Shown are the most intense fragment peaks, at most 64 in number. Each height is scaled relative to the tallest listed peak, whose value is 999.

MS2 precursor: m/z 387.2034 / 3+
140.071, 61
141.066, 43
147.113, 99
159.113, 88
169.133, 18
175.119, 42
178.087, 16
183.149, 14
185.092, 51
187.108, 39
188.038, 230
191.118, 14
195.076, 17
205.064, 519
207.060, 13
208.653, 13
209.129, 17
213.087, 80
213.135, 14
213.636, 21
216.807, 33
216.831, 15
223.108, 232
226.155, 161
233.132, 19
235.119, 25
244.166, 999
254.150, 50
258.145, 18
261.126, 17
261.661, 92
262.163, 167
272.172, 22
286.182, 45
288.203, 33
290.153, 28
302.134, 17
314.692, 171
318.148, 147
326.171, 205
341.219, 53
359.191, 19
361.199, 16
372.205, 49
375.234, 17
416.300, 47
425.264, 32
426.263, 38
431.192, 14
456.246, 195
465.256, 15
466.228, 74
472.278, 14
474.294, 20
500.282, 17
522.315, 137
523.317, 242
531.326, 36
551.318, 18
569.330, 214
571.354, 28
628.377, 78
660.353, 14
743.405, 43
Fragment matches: 147.113 = y_1, 208.653 = y_3++, 213.087 = b_2-H2O, 314.692 = y_5++, 372.205 = y_6++, 416.300 = y_3, 456.246 = y_8-H2O++, 465.256 = y_8++, 531.326 = y_4, 628.377 = y_5, 743.405 = y_6
Leading candidate: ETSVDPDLRK
Assignment confidence: near certain
Chemical formula: C48H82N14O19 | Calculated mass: 1158.5881 Da | Precursor mass error: +0.3 ppm | Bond coverage: 6 of 9 | Protein match: Sepiapterin reductase (SPR, Q17QK8) | Position in protein: 217-226 | Stretches of unproven order: E1-T2, S3-V4, L8-R9
Apparently also in the isolation window: VGTTLPGK, charge 2, m/z 386.73; its peaks: 258.145 = b_3, 359.191 = b_4, 472.278 = b_5, 569.330 = b_6

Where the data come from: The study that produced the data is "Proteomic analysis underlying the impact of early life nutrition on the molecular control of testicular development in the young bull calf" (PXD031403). The specimen is from Bos taurus. Experimental condition: material: testes parenchyma. Digest: trypsin. The peptide ions were fragmented by HCD; the mass spectrometer was Q Exactive.